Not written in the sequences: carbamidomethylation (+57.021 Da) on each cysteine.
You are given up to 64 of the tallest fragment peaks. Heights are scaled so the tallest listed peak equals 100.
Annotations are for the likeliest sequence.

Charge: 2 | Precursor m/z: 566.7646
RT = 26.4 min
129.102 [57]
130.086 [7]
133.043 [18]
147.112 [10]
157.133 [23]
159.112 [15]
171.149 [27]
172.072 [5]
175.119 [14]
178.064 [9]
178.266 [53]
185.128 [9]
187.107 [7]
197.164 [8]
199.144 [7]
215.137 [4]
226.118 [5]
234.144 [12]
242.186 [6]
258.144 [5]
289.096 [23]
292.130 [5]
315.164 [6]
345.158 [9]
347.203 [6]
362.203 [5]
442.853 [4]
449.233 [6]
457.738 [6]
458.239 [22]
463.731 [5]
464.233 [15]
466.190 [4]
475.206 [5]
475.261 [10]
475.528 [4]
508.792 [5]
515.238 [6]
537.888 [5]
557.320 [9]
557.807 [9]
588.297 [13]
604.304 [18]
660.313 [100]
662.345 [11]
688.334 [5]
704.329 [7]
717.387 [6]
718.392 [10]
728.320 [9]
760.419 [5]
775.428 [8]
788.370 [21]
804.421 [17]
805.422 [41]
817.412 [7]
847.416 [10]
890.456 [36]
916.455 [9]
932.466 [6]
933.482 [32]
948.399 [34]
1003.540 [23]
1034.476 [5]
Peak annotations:
- immonium C(cam), 133.043
- a2, 157.133
- y1, 175.119
- b2, 185.128
- b3, 345.158
- y7-17^2+, 466.190
- y5, 660.313
- y6, 788.370
- y7, 948.399
Suggested sequence: ALCQPMQER
ID confidence: high
Mods: only the fixed ones; Formula: C45H77N15O15S2; Theoretical neutral mass: 1131.5165 Da; Error: -1.6 ppm; Share of listed intensity explained: 26%; Bond coverage: 4 of 8; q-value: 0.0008; Observed mass: 1131.515 Da; Order not shown by the fragments: A1-L2, P5-E8
Probably co-isolated: KLDLSNVQSK (2+, m/z 566.32): y1 147.112, y2 234.144, b2 242.186, y3 362.203, y6 662.345, y7 775.428, y8 890.456, y9 1003.540

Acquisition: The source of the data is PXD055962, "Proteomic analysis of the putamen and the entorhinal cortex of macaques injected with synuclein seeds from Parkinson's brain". The sample: organism: Papio (baboon). Enzyme: trypsin. Data were collected with HCD fragmentation on Orbitrap Fusion Lumos.